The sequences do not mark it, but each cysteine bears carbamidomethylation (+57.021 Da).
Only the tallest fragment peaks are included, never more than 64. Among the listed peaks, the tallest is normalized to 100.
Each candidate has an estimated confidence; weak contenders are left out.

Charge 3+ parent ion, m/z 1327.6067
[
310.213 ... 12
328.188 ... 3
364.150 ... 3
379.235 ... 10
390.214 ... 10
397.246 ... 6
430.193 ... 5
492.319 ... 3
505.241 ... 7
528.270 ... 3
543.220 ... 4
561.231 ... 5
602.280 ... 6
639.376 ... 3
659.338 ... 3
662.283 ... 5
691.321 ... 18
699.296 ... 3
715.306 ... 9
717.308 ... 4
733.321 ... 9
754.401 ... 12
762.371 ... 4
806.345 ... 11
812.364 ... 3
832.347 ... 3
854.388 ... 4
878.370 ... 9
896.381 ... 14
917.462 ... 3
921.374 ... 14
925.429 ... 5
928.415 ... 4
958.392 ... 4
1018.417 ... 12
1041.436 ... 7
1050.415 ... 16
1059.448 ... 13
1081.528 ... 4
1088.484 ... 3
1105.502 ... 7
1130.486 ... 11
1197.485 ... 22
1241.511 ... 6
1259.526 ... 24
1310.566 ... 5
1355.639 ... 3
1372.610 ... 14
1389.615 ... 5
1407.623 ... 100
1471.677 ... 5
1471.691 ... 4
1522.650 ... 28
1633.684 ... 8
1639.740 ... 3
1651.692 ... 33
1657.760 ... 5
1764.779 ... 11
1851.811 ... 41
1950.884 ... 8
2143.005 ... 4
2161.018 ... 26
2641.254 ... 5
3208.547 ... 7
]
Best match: TAEQMTAYYAELVDAYPLVSIEDPLFEDDWDGWK
Posterior probability: 0.99
Elemental formula: C183H258N38O60S
Calculated monoisotopic mass: 3979.8026 Da
Intensity explained: 83%
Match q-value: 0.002
Source protein: Enolase (eno2, A0ABY3Z4Z2)
Precursor neutral mass: 3979.798 Da
Order not shown by the fragments: T1-Q4, D14-Y16, P17-L18, G32-K34
Labelled peaks: 1407.623 y11, 1851.811 y15, 1651.692 y13, 1522.650 y12, 2161.018 y18, 1259.526 b11, 1197.485 y9, 691.321 y5, 1050.415 y8, 1372.610 b12, 896.381 b8, 921.374 y7, 1059.448 b9, 310.213 int. PLV, 1130.486 b10, 1764.779 y14, 806.345 y6, 390.214 y3, 733.321 b7, 715.306 b7-H2O, 878.370 b8-H2O, 1950.884 y16, 1633.684 y13-H2O, 1041.436 b9-H2O, 505.241 y4, 602.280 int. PLFED, 397.246 int. PLVS, 1241.511 b11-H2O, 1389.615 y11-H2O, 430.193 b4, 1310.566 y10, 561.231 b5, 1471.677 b13, 662.283 b6, 2143.005 y18-H2O, 717.308 int. PLFEDD, 543.220 b5-H2O, 639.376 int. PLVSIE, 328.188 int. LVD, 364.150 int. YAE, 1639.740 b15-H2O

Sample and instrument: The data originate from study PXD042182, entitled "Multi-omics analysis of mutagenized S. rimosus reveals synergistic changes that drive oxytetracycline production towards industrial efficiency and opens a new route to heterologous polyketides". Material from Streptomyces rimosus subsp. rimosus was analysed. The sample: material: cells. Enzyme: trypsin. Run on Q Exactive HF. Note that fragments of known charge are reported as if singly charged.